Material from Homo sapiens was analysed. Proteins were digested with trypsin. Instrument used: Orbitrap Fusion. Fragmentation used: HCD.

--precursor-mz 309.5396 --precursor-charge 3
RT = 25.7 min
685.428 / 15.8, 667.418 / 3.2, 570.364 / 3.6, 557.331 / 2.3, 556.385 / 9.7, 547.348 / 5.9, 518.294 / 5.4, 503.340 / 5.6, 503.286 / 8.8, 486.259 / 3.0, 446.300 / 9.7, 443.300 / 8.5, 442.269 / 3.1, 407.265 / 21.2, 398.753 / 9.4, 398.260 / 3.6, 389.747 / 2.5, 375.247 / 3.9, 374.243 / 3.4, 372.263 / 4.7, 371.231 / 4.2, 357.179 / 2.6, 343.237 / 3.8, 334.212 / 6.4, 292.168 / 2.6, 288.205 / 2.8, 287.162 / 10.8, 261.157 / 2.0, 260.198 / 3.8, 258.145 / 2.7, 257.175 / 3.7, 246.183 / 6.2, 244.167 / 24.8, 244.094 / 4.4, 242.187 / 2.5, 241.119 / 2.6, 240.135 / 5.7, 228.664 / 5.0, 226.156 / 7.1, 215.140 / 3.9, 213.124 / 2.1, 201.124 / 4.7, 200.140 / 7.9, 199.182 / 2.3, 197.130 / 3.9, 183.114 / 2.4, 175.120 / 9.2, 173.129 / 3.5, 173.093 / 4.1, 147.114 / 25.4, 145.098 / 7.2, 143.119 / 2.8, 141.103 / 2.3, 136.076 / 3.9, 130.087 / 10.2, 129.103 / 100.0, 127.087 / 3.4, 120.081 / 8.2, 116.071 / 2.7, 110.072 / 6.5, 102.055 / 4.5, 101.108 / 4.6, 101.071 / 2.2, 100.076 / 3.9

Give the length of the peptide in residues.
Peptide length = 8 residues.

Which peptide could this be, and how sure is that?
IKEIAKPK, 99%

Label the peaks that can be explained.
101.11: immonium K, 102.06: immonium E, 129.10: y_1-18, 130.09: y_1-17, 147.11: y_1, 226.16: y_2-18, 242.19: b_2, 244.17: y_2, 334.21: y_6-18^2+, 343.24: a_3, 371.23: b_3, 372.26: y_3, 398.26: y_7-18^2+, 398.75: y_7-17^2+, 407.27: y_7^2+, 442.27: int(KEIA), 443.30: y_4, 556.39: y_5, 667.42: y_6-18, 685.43: y_6

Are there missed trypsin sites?
1 left uncut: after K2.

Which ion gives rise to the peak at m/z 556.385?
The signal at m/z 556.385 corresponds to y_5, namely the last 5 residues (IAKPK), charge 1+.

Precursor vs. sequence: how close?
The error is +1.0 ppm, given a calculated m/z of 309.5393.

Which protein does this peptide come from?
Prolyl 4-hydroxylase subunit alpha-2 (P4HA2, O15460), residues 353 to 360.